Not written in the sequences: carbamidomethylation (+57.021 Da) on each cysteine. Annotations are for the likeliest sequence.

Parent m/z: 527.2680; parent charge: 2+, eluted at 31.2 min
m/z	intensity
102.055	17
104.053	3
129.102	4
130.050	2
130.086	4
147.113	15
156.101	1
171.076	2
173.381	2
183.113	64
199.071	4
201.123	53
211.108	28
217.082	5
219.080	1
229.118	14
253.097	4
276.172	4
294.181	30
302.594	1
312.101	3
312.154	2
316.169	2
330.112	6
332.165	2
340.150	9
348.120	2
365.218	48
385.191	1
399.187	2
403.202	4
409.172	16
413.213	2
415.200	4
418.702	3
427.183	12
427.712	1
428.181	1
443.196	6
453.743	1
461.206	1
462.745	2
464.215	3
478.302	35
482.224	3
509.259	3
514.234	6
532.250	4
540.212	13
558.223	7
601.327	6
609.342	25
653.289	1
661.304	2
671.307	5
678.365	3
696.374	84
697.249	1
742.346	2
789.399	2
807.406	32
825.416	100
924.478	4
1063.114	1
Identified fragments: 102.055: a(1) | 104.053: imm(M) | 129.102: y(1)-H2O | 130.086: y(1)-NH3 | 147.113: y(1) | 199.071: int(ES-H2O) | 201.123: a(2) | 211.108: b(2)-H2O | 217.082: int(ES) | 219.080: int(SM) | 229.118: b(2) | 276.172: y(2)-H2O | 294.181: y(2) | 316.169: int(MLA) | 330.112: int(ESM-H2O) | 332.165: int(SML) | 340.150: b(3)-H2O | 348.120: int(ESM) | 365.218: y(3) | 403.202: int(SMLA) | 413.213: y(7)²⁺ | 427.183: b(4)-H2O | 453.743: y(8)-H2O²⁺ | 461.206: int(ESML) | 462.745: y(8)²⁺ | 478.302: y(4) | 558.223: b(5)-H2O | 609.342: y(5) | 671.307: b(6)-H2O | 678.365: y(6)-H2O | 696.374: y(6) | 742.346: b(7)-H2O | 807.406: y(7)-H2O | 825.416: y(7) | 924.478: y(8)
First choice: EVESMLAFK 99%
Formula: C47H76N10O15S | Theoretical neutral mass: 1052.5212 Da | Error: +0.2 ppm | Explained intensity: 78% | Source protein: Transcription termination/antitermination protein NusG (nusG, A0A0D8FWQ0) | Protein positions: 179-187 | Taxon: Ferrimicrobium acidiphilum | Observed mass: 1052.521 Da

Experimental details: The sample comes from Ferrimicrobium acidiphilum DSM 19497. Sample conditions: strain: DSM 19497; material: cells. Peptides were generated by digestion with trypsin. Peptides were fragmented with HCD and the spectra were recorded on Orbitrap Fusion.